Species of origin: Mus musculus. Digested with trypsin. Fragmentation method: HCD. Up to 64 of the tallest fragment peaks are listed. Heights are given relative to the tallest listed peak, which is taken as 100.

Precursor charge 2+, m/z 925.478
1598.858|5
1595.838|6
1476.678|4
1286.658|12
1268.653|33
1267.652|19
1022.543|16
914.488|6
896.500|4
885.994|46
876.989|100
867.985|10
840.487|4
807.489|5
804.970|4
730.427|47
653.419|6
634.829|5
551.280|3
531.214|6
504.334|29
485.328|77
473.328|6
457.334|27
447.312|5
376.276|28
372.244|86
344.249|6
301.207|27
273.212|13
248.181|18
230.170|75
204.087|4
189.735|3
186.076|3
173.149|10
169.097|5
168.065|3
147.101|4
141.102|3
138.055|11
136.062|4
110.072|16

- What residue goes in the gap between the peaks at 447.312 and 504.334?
  Delta = 57.022; match: glycine (G) (residue mass 57.021).

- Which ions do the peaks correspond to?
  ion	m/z
int PA-CO	141.102
int PA	169.097
intact tag	230.170
a1	273.212
b1	301.207
a2	344.249
b2	372.244
y1	376.276
y2	447.312
a3	457.334
b3	485.328
y3	504.334
b5	653.419
y5	730.427
b8	896.500
b10-H3PO4	1022.543
y12-H3PO4	1267.652

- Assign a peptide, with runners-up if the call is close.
  [+229.1629]-AALPAGEGGS[+79.9663]PEGAK[+229.1629], very high, 99%

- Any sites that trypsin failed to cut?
  There are none.